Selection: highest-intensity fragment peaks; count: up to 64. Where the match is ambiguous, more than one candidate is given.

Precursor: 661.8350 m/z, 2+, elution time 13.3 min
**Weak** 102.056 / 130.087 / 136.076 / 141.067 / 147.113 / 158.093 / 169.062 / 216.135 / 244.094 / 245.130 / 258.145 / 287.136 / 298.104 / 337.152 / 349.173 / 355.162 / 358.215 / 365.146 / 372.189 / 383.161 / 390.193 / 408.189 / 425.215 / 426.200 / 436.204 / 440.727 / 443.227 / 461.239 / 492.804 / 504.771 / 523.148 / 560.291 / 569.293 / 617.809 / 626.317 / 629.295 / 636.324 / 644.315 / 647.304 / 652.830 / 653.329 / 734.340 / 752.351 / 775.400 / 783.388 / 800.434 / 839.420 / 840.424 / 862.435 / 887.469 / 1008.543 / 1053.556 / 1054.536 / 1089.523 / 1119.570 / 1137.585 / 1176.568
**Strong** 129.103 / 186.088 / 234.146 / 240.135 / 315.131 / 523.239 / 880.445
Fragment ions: 147.11 y1 +K | 234.15 y2 +S | 349.17 y3 +D | 436.20 y4 +S | 523.24 y5 +S | 636.32 y6 +L | 783.39 y7 +F | 880.45 y8 +P | 440.73 y8^2 | 1008.54 y9 +K | 504.77 y9^2 | 1137.59 y10 +E | 569.29 y10^2 | 626.32 y11^2 +N | 186.09 b2 +AN | 315.13 b3 +E | 443.23 b4 +K | 800.43 b7 +PFL | 887.47 b8 +S | 1089.52 b10 +SD | 1176.57 b11 +S | 129.10 y1-H2O | 130.09 y1-NH3 | 216.14 y2-H2O | 862.44 y8-H2O | 1119.57 y10-H2O | 560.29 y10-H2O^2 | 617.81 y11-NH3^2 | 169.06 b2-NH3 | 298.10 b3-NH3 | 425.22 b4-H2O | 426.20 b4-NH3 | 158.09 a2 | 287.14 a3 | 652.83 parent-H2O^2 | 653.33 parent-NH3^2 | 240.14 int. EK-H2O | 244.09 int. NE | 245.13 int. PF | 258.15 int. EK | 358.22 int. PFL | 372.19 int. NEK | 647.30 int. PFLSSD | 102.06 immonium E
Sequence: ANEKPFLSSDSK
Conf.: confident
Other possibilities: -
Modified residues: none
Molecular formula: C57H91N15O21
Calculated monoisotopic mass: 1321.6514 Da
Backbone bonds with an ion: 11 of 11
Neutral mass: 1321.655 Da
Residues whose order the peaks leave open: none

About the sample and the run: Species sampled: Desulfofundulus sp. TPOSR. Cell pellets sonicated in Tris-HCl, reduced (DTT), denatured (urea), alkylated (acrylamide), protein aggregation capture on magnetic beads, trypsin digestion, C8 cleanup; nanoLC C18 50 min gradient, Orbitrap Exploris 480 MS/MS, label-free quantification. Conditions of this sample: strain: TPOSR (DSM 110707); genome: GCF_011393055.1; material: cells; treatment: lactate (20 mM) as electron donor; time: mid-exponential phase. The peptides come from proteins digested with trypsin. Precursors were fragmented using HCD; instrument: Orbitrap Exploris 480.